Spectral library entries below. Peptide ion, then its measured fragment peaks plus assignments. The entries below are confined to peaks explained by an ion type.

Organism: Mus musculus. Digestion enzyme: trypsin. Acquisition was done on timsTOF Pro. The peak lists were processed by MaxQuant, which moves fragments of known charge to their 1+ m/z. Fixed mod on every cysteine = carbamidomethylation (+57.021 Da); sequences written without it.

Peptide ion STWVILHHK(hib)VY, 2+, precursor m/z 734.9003
357.154 2 b_3-18
375.166 2 b_3
474.239 2 b_4
588.322 2 HHK(hib)V internal
632.350 3 y_4
725.898 2 precursor-18(2+)
769.391 4 y_5
837.459 1 b_7
882.483 4 y_6
974.520 3 b_8
995.573 3 y_7
1094.634 5 y_8
1188.651 12 b_9
1259.719 5 a_10
1280.710 9 y_9
1287.724 16 b_10
1468.795 100 precursor
Confidence: probable

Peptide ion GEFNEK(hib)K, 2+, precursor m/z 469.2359
334.143 3 b_3
361.243 2 y_2
472.275 1 y_3-18
490.288 2 y_3
577.219 1 b_5
586.313 2 y_4-18
587.301 2 y_4-17
604.331 24 y_4
605.296 2 FNEK(hib) internal
733.394 2 y_5-18
734.381 5 y_5-17
751.399 100 y_5
774.343 10 b_6-17
791.360 3 b_6
880.438 4 y_6
937.465 53 precursor
Confidence: probable

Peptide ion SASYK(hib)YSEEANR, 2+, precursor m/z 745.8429
246.110 1 b_3
289.163 2 y_2
391.164 2 b_4-18
465.237 4 SYK(hib) internal
489.241 4 y_4
595.309 4 a_5
605.293 11 b_5-18
618.287 4 y_5
623.303 16 b_5
705.318 21 y_6
786.373 7 b_6
850.375 2 y_7-18
855.386 3 b_7-18
868.382 50 y_7
1082.515 16 y_8
1315.594 7 y_10-17
1332.606 24 y_10
1490.678 100 precursor
Confidence: probable